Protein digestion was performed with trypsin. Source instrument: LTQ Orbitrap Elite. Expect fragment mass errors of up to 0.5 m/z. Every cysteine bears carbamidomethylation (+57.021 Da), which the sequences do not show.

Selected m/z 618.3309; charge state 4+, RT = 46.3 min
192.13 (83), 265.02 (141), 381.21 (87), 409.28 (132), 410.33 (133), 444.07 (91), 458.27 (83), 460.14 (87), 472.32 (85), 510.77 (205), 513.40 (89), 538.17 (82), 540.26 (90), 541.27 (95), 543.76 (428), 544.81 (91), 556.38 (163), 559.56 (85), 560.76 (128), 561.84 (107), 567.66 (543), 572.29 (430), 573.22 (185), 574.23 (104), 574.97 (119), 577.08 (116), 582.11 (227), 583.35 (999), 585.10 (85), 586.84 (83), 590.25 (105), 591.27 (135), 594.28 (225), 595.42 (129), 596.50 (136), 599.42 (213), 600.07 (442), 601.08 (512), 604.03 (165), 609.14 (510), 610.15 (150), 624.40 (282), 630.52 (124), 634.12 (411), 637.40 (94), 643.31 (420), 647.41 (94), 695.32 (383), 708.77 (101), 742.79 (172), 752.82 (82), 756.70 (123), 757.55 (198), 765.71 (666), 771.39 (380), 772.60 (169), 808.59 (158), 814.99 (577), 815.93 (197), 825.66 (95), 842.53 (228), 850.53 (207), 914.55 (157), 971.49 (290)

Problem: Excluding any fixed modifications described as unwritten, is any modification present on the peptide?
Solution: No.

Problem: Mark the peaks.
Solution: 409.28 y3 +YAR | 572.29 y4 +Y | 643.31 y5 +A | 771.39 y6 +Q | 842.53 y7 +A | 971.49 y17^2 | 601.08 b11^2 | 765.71 b14^2 +TLN | 814.99 b15^2 +V | 543.76 b15^3 | 850.53 b16^2 +A | 567.66 b16^3 | 634.12 b18^3 +QA | 914.55 b8 or b17^2 | 573.22 y4 iso1

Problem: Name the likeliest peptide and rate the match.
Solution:
1. TVEAKQEKVSTTLNVAQAYYAR | high

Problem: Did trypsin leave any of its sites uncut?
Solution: No cut occurred after K5 and K8, so the count is 2.

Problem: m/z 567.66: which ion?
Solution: The identity of the m/z 567.66 peak is b16^3: the first 16 residues (TVEAKQEKVSTTLNVA), charge 3+.